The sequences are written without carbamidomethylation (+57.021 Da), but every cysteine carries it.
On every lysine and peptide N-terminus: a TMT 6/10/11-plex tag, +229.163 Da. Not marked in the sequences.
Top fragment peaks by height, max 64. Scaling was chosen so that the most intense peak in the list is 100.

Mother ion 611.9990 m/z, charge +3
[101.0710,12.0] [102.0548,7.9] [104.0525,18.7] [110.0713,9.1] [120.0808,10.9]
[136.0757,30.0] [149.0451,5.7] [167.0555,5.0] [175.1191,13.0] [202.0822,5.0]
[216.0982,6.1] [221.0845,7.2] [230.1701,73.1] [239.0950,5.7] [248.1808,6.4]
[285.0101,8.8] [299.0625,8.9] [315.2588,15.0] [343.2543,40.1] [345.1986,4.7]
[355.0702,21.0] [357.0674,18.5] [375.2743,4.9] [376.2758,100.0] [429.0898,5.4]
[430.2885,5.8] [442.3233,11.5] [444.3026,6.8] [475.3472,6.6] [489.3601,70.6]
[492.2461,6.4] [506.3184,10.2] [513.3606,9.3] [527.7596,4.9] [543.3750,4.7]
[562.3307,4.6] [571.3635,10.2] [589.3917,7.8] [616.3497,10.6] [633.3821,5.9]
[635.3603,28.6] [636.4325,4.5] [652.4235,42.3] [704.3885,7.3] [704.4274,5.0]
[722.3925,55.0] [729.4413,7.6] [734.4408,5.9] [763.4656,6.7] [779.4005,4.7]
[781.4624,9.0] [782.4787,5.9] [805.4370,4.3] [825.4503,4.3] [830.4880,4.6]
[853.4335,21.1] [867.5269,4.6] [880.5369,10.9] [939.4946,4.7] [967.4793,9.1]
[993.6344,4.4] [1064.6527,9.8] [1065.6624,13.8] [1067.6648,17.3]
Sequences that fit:
* LYESMNSQYLK | 0.99
Modifications: only the fixed ones
Calculated monoisotopic mass: 1832.9748 Da
Explained intensity: 61%
Bonds covered: 9 of 10
Observed mass: 1832.975 Da
Residues the ladder does not order: S7-Q8
Labelled peaks: 101.0710 = immonium Q, 102.0548 = immonium E, 104.0525 = immonium M, 136.0757 = immonium Y, 202.0822 = int. NS, 216.0982 = int. SQ, 230.1701 = whole tag, 315.2588 = a1+, 343.2543 = b1+, 376.2758 = y1+, 489.3601 = y2+, 492.2461 = int. SQYL, 506.3184 = b2+, 635.3603 = b3+, 652.4235 = y3+, 704.3885 = b4-H2O+, 722.3925 = b4+, 853.4335 = b5+, 967.4793 = b6+

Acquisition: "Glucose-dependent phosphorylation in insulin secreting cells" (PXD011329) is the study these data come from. This sample is of Rattus norvegicus origin. Conditions of this sample: strain: INS-1E; material: cell lysate; medium: Krebs-Ringer bicarbonate HEPES buffer; multiplexed conditions: high glucose 16.7 mM and low glucose 2.5 mM at 5, 30 and 60 min. Peptides were generated by digestion with trypsin. Run on LTQ Orbitrap Elite.